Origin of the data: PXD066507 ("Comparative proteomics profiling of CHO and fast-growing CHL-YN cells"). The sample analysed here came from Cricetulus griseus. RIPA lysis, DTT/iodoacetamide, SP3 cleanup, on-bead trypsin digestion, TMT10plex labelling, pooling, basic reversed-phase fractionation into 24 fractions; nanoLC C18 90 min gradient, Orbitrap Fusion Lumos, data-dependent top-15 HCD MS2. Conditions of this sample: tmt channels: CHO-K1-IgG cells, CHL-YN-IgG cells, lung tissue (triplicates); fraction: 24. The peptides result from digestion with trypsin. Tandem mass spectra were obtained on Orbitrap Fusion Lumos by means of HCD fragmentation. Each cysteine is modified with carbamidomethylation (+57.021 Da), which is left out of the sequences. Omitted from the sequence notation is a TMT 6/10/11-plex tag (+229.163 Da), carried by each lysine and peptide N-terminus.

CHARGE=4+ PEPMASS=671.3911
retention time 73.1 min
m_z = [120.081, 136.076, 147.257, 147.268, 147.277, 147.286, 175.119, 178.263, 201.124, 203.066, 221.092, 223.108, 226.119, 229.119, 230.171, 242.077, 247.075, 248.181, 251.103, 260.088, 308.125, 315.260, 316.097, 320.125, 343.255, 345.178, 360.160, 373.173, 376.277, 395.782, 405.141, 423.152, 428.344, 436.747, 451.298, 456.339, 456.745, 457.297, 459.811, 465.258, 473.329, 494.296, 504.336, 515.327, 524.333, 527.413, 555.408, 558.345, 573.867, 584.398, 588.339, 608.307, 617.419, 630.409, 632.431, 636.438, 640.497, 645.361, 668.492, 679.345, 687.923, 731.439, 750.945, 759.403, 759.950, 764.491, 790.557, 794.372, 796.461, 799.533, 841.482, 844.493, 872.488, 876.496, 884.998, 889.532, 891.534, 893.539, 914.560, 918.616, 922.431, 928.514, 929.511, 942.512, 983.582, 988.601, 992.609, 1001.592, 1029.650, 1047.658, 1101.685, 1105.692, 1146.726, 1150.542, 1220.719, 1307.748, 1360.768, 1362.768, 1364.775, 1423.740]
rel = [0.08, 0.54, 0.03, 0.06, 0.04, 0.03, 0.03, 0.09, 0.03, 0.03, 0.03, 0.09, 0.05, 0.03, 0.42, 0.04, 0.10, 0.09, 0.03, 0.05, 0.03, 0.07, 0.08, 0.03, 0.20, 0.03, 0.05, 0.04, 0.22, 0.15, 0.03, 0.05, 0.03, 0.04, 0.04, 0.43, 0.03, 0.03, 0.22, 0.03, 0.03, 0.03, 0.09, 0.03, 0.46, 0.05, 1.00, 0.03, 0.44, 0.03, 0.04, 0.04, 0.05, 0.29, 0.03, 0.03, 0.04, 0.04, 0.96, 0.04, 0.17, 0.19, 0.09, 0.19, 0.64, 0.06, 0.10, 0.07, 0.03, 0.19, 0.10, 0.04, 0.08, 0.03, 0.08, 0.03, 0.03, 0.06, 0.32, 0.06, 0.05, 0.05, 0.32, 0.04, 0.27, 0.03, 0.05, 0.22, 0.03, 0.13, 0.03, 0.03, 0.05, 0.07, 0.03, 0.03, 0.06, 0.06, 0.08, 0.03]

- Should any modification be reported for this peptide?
  Nope.

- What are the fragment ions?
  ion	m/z
immonium Y	136.076
internal DL-CO	201.124
internal DS	203.066
internal YG	221.092
internal SY-CO	223.108
internal DL	229.119
intact tag	230.171
internal GSD-H2O	242.077
internal MD	247.075
internal SY	251.103
internal GSD	260.088
internal SYG	308.125
a1	315.260
b1	343.255
internal IMD	360.160
internal GSDL	373.173
y1	376.277
y3(2+)	395.782
internal DSYG	423.152
a2	428.344
y4-NH3(2+)	451.298
b2	456.339
y4(2+)	459.811
y5-H2O(2+)	515.327
y5(2+)	524.333
a3	527.413
b3	555.408
y6(2+)	573.867
y7(2+)	630.409
a4	640.497
b4	668.492
y8(2+)	687.923
y9(2+)	731.439
y10-H2O(2+)	750.945
y10(2+)	759.950
y3	790.557
b5	799.533
y11(2+)	841.482
y12(2+)	884.998
b6	914.560
y4	918.616
y13(2+)	942.512
b7-H2O	983.582
b7	1001.592
y5-H2O	1029.650
y5	1047.658
y6	1146.726
b11	1423.740

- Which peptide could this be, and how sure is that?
  * IIVIMDSYGSDLVEQGKK, probability 0.99

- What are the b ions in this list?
  b1, b2, b3, b4, b5, b6, b7 and b11.

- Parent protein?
  Long-chain-fatty-acid--CoA ligase (I79_020004, G3I8X2), residues 223 to 240 (other genes whose proteins hold it: 1).

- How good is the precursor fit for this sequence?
  The m/z should be 671.3893 in theory, so the error is +2.6 ppm.